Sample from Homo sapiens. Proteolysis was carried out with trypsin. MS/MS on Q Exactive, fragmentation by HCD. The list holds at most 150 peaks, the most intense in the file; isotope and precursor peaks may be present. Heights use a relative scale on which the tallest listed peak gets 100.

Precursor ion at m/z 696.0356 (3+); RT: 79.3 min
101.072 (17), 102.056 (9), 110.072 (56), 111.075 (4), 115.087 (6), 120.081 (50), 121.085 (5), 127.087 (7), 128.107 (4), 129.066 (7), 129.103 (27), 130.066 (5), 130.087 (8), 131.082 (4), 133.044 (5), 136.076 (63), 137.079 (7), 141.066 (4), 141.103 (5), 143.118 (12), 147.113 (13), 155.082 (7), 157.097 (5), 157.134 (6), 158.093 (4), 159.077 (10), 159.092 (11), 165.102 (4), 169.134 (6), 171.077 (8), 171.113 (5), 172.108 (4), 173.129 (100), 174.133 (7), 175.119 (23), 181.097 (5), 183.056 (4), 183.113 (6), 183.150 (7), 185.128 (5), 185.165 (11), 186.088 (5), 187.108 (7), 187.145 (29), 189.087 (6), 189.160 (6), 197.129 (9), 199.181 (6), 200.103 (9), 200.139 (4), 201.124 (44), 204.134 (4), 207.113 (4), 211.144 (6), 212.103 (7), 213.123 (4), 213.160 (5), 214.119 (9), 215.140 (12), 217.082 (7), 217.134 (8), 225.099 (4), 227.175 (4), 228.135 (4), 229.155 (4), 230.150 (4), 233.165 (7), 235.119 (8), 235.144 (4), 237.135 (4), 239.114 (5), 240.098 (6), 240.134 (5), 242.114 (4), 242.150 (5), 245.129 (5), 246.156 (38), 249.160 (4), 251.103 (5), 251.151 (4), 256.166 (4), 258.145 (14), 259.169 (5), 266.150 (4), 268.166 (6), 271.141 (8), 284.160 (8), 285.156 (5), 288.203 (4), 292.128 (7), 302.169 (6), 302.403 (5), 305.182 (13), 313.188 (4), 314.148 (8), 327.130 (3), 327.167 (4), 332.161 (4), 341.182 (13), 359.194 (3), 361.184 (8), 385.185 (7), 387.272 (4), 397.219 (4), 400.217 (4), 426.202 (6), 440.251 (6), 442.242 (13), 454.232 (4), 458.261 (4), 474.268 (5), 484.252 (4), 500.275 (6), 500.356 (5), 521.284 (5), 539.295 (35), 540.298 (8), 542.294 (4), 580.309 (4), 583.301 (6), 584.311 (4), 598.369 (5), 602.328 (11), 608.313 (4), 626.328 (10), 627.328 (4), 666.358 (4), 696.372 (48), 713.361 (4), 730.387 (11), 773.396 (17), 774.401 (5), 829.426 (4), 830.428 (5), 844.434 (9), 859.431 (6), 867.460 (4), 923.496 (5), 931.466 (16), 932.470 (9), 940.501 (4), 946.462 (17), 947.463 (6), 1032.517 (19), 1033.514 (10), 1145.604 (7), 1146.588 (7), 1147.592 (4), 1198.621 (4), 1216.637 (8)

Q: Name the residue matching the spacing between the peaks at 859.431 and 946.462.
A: Delta = 87.031; match: serine (S) (residue mass 87.032).

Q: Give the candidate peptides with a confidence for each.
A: {"LPGK[+114.0429]WPFSLSEQQLDAR": "90%"}

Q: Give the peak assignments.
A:
101.07	imm. Q
102.06	imm. E
120.08	imm. F
121.09	imm. F isotope
158.09	y1-NH3
159.09	imm. W
175.12	y1
181.10	y3++
183.15	a2
211.14	b2
246.16	y2
268.17	b3
361.18	y3
397.22	b6++
474.27	y4
584.31	y5-H2O
602.33	y5
713.36	y6-NH3
730.39	y6
859.43	y7
940.50	b7
946.46	y8
947.46	y8 isotope
1146.59	y10
1147.59	y10 isotope

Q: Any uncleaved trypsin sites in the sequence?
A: Missed sites: 0.

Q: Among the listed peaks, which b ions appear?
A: b2, b3, b6 and b7.

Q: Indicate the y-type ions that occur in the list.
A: y1, y2, y3, y4, y5, y6, y7, y8 and y10.